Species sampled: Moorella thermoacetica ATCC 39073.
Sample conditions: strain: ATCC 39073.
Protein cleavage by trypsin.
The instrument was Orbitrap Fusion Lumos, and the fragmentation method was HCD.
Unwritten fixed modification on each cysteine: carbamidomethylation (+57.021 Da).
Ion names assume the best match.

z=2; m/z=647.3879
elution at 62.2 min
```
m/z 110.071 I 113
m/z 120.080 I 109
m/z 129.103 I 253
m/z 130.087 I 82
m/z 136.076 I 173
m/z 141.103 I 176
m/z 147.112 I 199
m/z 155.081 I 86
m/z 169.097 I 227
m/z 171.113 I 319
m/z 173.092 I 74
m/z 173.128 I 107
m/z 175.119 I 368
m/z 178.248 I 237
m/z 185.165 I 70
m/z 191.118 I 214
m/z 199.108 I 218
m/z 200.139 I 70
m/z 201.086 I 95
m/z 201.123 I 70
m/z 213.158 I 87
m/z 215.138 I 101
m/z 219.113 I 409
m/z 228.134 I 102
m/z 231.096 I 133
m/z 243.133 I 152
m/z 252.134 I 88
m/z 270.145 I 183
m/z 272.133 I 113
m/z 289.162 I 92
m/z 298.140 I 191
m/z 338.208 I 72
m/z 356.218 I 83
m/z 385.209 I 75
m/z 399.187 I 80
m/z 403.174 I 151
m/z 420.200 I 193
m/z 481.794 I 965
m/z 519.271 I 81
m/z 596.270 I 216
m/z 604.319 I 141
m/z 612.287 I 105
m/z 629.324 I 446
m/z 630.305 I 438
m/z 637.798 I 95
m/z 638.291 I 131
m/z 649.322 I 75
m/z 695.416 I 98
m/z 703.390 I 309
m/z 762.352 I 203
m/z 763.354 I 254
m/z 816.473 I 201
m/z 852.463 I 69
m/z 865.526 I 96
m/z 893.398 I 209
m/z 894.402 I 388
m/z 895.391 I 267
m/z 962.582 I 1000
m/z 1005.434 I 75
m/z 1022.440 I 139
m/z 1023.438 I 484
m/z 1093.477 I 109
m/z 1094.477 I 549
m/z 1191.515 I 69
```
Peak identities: 147.112 = y1 +K, 695.416 = y6, 865.526 = y8 +GL, 962.582 = y9 +P, 481.794 = y9++, 219.113 = b2 +FA, 129.103 = y1-H2O, 130.087 = y1-NH3, 191.118 = a2, 604.319 = internal PGLHQA, 110.071 = H immonium, 120.080 = F immonium
Possible sequences:
* FAIPGLHQAVIK, probability 90%
Elemental formula: C62H100N16O14
Cleavages seen: 5 of 11
Measured neutral mass: 1292.761 Da
Residues the ladder does not order: F1-A2, G5-L6, H7-I11